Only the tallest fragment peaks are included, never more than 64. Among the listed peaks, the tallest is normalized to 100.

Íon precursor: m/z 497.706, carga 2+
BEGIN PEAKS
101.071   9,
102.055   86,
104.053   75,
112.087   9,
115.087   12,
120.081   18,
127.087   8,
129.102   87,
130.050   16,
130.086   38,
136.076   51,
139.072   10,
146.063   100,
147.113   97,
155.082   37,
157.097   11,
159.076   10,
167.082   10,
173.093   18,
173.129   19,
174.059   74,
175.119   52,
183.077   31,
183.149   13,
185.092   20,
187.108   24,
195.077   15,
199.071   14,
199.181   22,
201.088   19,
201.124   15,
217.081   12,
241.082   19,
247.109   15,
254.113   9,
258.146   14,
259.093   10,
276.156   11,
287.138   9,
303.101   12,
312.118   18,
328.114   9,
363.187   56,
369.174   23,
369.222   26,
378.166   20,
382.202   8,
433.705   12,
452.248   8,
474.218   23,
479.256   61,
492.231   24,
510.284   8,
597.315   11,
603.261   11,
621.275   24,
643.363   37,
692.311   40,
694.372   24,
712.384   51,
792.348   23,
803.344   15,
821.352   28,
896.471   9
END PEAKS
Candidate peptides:
* [+42.0106]-MEAEESEK: 0.99
Share of listed intensity explained: 48% | Bonds covered: 7 of 7 | Protein: Activator of basal transcription 1 (ABT1, Q9ULW3) | Residues: 1-8 | Species: Homo sapiens
Fragment annotation: 102.055: imm(E); 104.053: imm(M); 129.102: y_1-H2O; 130.086: y_1-NH3; 146.063: a_1; 147.113: y_1; 174.059: b_1; 258.146: y_2-H2O; 276.156: y_2; 303.101: b_2; 363.187: y_3; 474.218: y_4-H2O; 492.231: y_4; 603.261: y_5-H2O; 621.275: y_5; 692.311: y_6; 803.344: y_7-H2O; 821.352: y_7

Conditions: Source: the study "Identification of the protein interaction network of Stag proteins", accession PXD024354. The biological material was derived from Homo sapiens. The sample: strain: HCT116 RAD21-mAID-mClover OsTIR1; material: chromatin-bound protein immunoprecipitate. Protein digestion was performed with trypsin. Which instrument? Q Exactive. Fragments with a clear isotope pattern were recalculated as singly charged ions.